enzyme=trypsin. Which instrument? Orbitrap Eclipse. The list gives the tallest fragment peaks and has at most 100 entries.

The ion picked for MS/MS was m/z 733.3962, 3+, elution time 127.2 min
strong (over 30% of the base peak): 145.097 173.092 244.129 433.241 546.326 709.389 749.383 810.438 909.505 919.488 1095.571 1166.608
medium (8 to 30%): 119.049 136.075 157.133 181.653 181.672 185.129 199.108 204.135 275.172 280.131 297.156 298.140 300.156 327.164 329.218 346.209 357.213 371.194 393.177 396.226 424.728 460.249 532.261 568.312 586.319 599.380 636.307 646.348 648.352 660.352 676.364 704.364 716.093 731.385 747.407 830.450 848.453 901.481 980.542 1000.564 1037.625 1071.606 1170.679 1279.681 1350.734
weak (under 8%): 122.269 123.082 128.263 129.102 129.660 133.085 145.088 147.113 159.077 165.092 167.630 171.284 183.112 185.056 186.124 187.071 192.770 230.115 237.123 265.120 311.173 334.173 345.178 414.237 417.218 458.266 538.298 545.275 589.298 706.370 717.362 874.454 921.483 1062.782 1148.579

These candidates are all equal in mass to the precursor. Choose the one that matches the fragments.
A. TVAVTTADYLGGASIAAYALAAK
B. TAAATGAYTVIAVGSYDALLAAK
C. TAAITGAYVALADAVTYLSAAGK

Answer: C

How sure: 99%
Peak labels: 129.102 = y1-H2O; 136.075 = Imm-Y; 145.097 = a2; 147.113 = y1; 157.133 = internal AI-CO; 159.077 = internal TG; 165.092 = y4-NH3^2; 173.092 = b2; 185.129 = internal AI; 186.124 = y2-H2O; 187.071 = internal AD; 204.135 = y2; 230.115 = internal TGA; 237.123 = internal TY-CO; 244.129 = b3; 265.120 = internal TY; 275.172 = y3; 300.156 = internal LAD; 329.218 = a4; 346.209 = y4; 357.213 = b4; 371.194 = internal ALAD; 393.177 = internal TGAY; 433.241 = y5; 458.266 = b5; 546.326 = y6; 568.312 = b7-H2O; 586.319 = b7; 709.389 = y7; 749.383 = b8; 810.438 = y8; 848.453 = b9; 901.481 = b10-H2O; 909.505 = y9; 919.488 = b10; 921.483 = y19^2; 980.542 = y10; 1095.571 = y11; 1166.608 = y12; 1279.681 = y13; 1350.734 = y14